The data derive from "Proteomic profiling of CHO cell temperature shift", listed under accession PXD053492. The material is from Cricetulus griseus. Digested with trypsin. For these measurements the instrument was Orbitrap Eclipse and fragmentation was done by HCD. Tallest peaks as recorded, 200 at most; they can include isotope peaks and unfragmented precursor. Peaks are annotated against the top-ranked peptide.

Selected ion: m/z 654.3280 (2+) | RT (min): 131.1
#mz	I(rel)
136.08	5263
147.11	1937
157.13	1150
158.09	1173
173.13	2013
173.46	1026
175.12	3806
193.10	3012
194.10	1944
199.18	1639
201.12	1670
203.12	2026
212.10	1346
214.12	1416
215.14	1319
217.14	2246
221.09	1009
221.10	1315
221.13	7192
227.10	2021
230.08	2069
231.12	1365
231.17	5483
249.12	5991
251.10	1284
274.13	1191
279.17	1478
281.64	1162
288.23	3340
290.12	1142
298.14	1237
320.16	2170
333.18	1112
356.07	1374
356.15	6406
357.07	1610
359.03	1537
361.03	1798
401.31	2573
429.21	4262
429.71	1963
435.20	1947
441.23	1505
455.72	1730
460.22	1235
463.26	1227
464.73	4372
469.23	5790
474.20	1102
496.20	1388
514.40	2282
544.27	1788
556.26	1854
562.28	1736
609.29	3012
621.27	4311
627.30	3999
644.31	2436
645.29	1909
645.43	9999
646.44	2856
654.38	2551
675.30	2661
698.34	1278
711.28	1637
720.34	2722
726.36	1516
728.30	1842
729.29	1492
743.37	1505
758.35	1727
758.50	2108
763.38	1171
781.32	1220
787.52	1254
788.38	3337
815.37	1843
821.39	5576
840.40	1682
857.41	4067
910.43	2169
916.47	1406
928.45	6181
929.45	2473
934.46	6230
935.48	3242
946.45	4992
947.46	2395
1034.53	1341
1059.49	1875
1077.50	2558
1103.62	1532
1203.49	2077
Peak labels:
ion	m/z
y(2) +VL	231.17
b(2) +TF	249.12
b(3) +A	320.16
b(6) +PEE	675.30
b(7) +I	788.38
b(9) +SA	946.45
b(10) +M	1077.50
b(9)-18	928.45
b(10)-18	1059.49
a(2)	221.13
SAM internal	290.12
APE internal	298.14
PEE internal	356.15
PEEI internal	469.23
PEEIS internal	556.26
PEEISA internal	627.30
b(9)-18 13C	929.45
b(9) 13C	947.46
Candidate peptides:
1) TFAPEEISAMVL (confidence 99%)
Modified residues: none
Calculated mass: 1306.6479 Da
Precursor error: -4.9 ppm
Matched intensity: 29%
Measured neutral mass: 1306.641 Da
Peptide ends: one end was not made by the enzyme
Residues whose order the peaks leave open: T1-F2, P4-E6, S8-A9, V11-L12